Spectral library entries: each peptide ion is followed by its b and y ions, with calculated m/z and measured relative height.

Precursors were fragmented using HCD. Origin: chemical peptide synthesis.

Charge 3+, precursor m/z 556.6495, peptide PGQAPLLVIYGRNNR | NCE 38
(155.081,210) <b2>;(175.119,140) <y1>;(283.140,490) <b3>
(289.162,20) <y2>;(354.177,110) <b4>;(390.199,20) <y6++>
(403.205,40) <y3>;(446.741,50) <y7++>;(496.275,70) <y8++>
(552.817,140) <y9++>;(564.314,30) <b6>;(609.359,100) <y10++>
(616.327,40) <y5>;(657.886,1000) <y11++>;(677.398,20) <b7>
(693.404,410) <y12++>;(757.434,150) <y13++>;(779.391,50) <y6>
(785.944,610) <y14++>;(892.475,50) <y7>;(991.543,50) <y8>
(1104.627,30) <y9>;(1314.764,20) <y11>

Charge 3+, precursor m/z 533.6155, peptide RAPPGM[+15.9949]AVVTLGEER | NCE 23
(175.119,10) <y1>;(228.146,20) <b2>;(302.158,10) <y5++>
(304.162,60) <y2>;(313.658,500) <b6++>;(349.176,610) <b7++>
(352.682,70) <y6++>;(398.710,620) <b8++>;(402.217,80) <y7++>
(433.204,60) <y3>;(448.245,230) <b9++>;(479.272,140) <b5>
(490.226,640) <y4>;(498.768,260) <b10++>;(555.310,20) <b11++>
(583.821,50) <b12++>;(603.310,290) <y5>;(626.308,170) <b6>
(686.350,10) <y13++>;(697.345,640) <b7>;(704.357,750) <y6>
(796.413,300) <b8>;(803.426,1000) <y7>;(895.482,80) <b9>
(902.494,90) <y8>;(973.531,70) <y9>;(996.530,40) <b10>

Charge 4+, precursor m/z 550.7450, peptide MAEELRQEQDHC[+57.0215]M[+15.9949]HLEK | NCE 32
(147.113,190) <y1>;(203.085,160) <b2>;(276.155,140) <y2>
(332.127,30) <b3>;(389.239,60) <y3>;(417.186,30) <y6++>
(485.715,130) <y7++>;(526.298,30) <y4>;(542.909,20) <y12+++>
(543.229,30) <y8++>;(580.603,110) <y13+++>;(607.258,20) <y9++>
(623.617,130) <y14+++>;(642.275,40) <b15+++>;(666.632,450) <y15+++>
(673.334,30) <y5>;(684.304,150) <b11++>;(685.289,50) <b16+++>
(690.311,1000) <y16+++>;(764.319,10) <b12++>;(813.859,30) <y12++>
(833.364,70) <y6>;(870.401,50) <y13++>;(934.923,30) <y14++>
(962.909,30) <b15++>;(970.423,50) <y7>

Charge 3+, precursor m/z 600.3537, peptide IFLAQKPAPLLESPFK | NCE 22
(261.160,320) <b2>;(360.700,20) <y6++>;(374.244,70) <b3>
(445.281,20) <b4>;(465.768,100) <y8++>;(478.266,20) <y4>
(483.792,20) <b9++>;(540.334,30) <b10++>;(573.340,20) <b5>
(596.876,20) <b11++>;(607.309,60) <y5>;(613.861,30) <y11++>
(677.890,70) <y12++>;(713.409,330) <y13++>;(720.393,60) <y6>
(769.951,1000) <y14++>;(833.477,20) <y7>;(843.485,170) <y15++>
(869.524,40) <b8>;(930.529,30) <y8>;(1098.619,50) <y10>

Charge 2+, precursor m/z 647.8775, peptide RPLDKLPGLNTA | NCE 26
(191.103,83) <y2>;(254.161,14) <b2>;(305.146,125) <y3>
(367.245,42) <b3>;(439.266,56) <b8++>;(475.251,28) <y5>
(482.272,208) <b4>;(495.808,333) <b9++>;(552.830,500) <b10++>
(572.304,903) <y6>;(603.354,875) <b11++>;(610.367,125) <b5>
(685.388,97) <y7>;(723.451,1000) <b6>;(813.483,125) <y8>
(820.504,28) <b7>;(877.525,69) <b8>;(990.609,361) <b9>
(1104.652,97) <b10>;(1138.647,83) <y11>

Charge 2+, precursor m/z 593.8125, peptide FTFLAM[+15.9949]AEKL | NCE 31
(132.102,160) <y1>;(249.123,530) <b2>;(260.197,390) <y2>
(389.239,60) <y3>;(396.192,50) <b3>;(460.277,140) <y4>
(607.312,310) <y5>;(678.349,1000) <y6>;(791.433,640) <y7>
(938.502,910) <y8>;(1039.549,290) <y9>

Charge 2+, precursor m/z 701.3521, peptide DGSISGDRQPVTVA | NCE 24
(173.056,14) <b2>;(189.123,400) <y2>;(260.088,243) <b3>
(290.171,343) <y3>;(373.172,143) <b4>;(458.710,86) <b9++>
(460.204,100) <b5>;(486.292,257) <y5>;(507.236,129) <b10++>
(556.770,386) <b11++>;(571.812,29) <y11++>;(607.294,1000) <b12++>
(614.351,14) <y6>;(632.252,14) <b7>;(656.828,286) <b13++>
(770.452,29) <y7>;(788.353,86) <b8>;(885.479,43) <y8>
(916.412,557) <b9>;(942.500,214) <y9>;(1029.532,443) <y10>
(1112.533,686) <b11>;(1142.616,29) <y11>;(1213.581,314) <b12>

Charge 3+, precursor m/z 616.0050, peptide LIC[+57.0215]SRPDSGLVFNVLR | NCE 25
(175.119,30) <y1>;(227.175,150) <b2>;(288.203,20) <y2>
(324.695,30) <y5++>;(374.229,30) <y6++>;(387.206,30) <b3>
(387.271,20) <y3>;(493.740,40) <b9++>;(501.314,80) <y4>
(550.282,50) <b10++>;(599.816,40) <b11++>;(648.383,260) <y5>
(730.404,130) <y13++>;(747.451,100) <y6>;(810.420,1000) <y14++>
(842.419,10) <b7>;(866.962,90) <y15++>;(986.472,60) <b9>
(1004.589,20) <y9>;(1099.556,80) <b10>;(1198.625,20) <b11>

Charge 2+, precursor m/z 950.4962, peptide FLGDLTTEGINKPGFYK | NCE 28
(261.160,286) <b2>;(433.208,571) <b4>;(611.319,1000) <y5>
(734.396,286) <y13++>;(820.420,1000) <y15++>;(853.457,428) <y7>
(877.443,286) <b16++>;(1023.562,714) <y9>;(1152.605,143) <y10>
(1253.652,571) <y11>;(1354.700,571) <y12>

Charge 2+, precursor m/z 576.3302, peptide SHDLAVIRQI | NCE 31
(132.102,60) <y1>;(225.098,1000) <b2>;(260.160,20) <y2>
(340.125,520) <b3>;(416.262,130) <y3>;(446.754,50) <b8++>
(453.209,200) <b4>;(510.783,100) <b9++>;(524.246,170) <b5>
(529.346,190) <y4>;(532.814,310) <y9++>;(623.315,90) <b6>
(628.414,270) <y5>;(699.451,530) <y6>;(736.399,30) <b7>
(812.535,440) <y7>;(892.500,40) <b8>;(927.562,980) <y8>
(1020.559,50) <b9>

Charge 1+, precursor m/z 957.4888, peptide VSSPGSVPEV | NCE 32
(187.108,20) <b2>;(247.129,40) <y2>;(344.182,1000) <y3>
(428.214,180) <b5>;(443.250,110) <y4>;(515.246,160) <b6>
(614.314,240) <b7>;(684.356,270) <y7>;(771.388,30) <y8>

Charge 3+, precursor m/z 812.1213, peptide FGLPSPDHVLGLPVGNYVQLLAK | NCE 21
(147.113,10) <y1>;(205.097,50) <b2>;(218.150,40) <y2>
(318.181,80) <b3>;(331.234,20) <y3>;(444.318,10) <y4>
(532.282,20) <b10++>;(560.793,80) <b11++>;(572.377,30) <y5>
(601.351,1000) <y11++>;(617.335,250) <b12++>;(657.893,30) <y12++>
(665.861,90) <b13++>;(671.445,70) <y6>;(715.396,90) <b14++>
(743.906,40) <b15++>;(800.928,30) <b16++>;(834.508,30) <y7>
(882.459,40) <b17++>;(931.994,10) <b18++>;(948.551,50) <y8>
(950.473,10) <b9>;(967.049,20) <y18++>;(1005.573,140) <y9>
(1010.565,10) <y19++>;(1052.565,10) <b20++>;(1059.091,230) <y20++>
(1063.557,20) <b10>;(1104.641,40) <y10>;(1109.107,20) <b21++>
(1120.579,40) <b11>;(1144.625,10) <b22++>;(1201.694,190) <y11>
(1233.663,270) <b12>